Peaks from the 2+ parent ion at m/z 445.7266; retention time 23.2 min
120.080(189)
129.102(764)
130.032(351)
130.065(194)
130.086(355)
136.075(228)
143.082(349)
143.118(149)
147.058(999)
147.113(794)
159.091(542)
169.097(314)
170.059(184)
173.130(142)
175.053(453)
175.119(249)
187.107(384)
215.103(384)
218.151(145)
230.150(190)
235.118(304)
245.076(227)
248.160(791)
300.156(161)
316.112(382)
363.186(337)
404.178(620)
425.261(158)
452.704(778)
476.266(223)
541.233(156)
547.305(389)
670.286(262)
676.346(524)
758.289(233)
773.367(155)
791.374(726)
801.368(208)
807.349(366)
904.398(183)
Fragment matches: 147.11 = y1 +K, 248.16 = y2 +T, 363.19 = y3 +D, 476.27 = y4 +I, 547.31 = y5 +A, 676.35 = y6 +E, 791.37 = y7 +D, 215.10 = b2 +VD, 129.10 = y1-H2O, 130.09 = y1-NH3, 230.15 = y2-H2O, 773.37 = y7-H2O, 187.11 = a2, 300.16 = int AID, 316.11 = int DEA
Call: VDEAIDTK
ID confidence: 0.99
Could also be: none
Monoisotopic mass: 889.4393 Da
Mass error: -0.7 ppm
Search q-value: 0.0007
From protein: Vinculin (VCL, P18206)
Species: Homo sapiens
Neutral mass: 889.439 Da
Cleavage: one end was not made by the enzyme
Order not shown by the fragments: none

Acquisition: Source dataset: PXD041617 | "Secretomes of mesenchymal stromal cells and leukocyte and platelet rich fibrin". The biological material was derived from Homo sapiens. Protease used: trypsin. For these measurements the instrument was LTQ Orbitrap Elite and fragmentation was done by HCD.